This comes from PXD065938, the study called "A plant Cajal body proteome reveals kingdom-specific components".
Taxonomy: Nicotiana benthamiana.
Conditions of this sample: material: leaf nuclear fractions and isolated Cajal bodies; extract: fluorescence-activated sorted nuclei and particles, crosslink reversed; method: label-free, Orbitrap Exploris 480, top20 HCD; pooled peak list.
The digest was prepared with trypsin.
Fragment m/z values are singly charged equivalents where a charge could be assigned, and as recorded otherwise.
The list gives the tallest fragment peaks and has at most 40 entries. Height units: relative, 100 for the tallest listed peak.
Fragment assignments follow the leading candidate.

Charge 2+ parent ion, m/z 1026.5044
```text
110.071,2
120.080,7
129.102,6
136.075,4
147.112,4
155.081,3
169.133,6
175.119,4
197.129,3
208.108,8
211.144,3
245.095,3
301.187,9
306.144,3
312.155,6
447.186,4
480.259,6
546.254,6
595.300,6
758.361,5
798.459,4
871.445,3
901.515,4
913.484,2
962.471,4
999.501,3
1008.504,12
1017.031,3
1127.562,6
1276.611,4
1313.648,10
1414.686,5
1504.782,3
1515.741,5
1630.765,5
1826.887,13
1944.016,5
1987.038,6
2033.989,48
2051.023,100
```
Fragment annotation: 175.119 = y1, 595.300 = y4, 758.361 = y5, 871.445 = y6, 999.501 = y7, 1127.562 = y8, 1313.648 = y9, 1414.686 = y10, 1515.741 = y11, 1630.765 = y12, 1826.887 = y14, 962.471 = y15^2+, 208.108 = b2-18, 306.144 = b3-17, 1276.611 = b11-18, 312.155 = PVD internal, 120.080 = imm. F, 136.075 = imm. Y
Ranked matches:
  QPPVDTTWQQIYFC[Carbamidomethyl]LR | firm
Mods: carbamidomethylation on C14
Formula: C94H138N24O26S
Theoretical neutral mass: 2050.9935 Da
Matched intensity: 29%
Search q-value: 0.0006
Order not fixed by the main ion series: P3-V4, F13-L15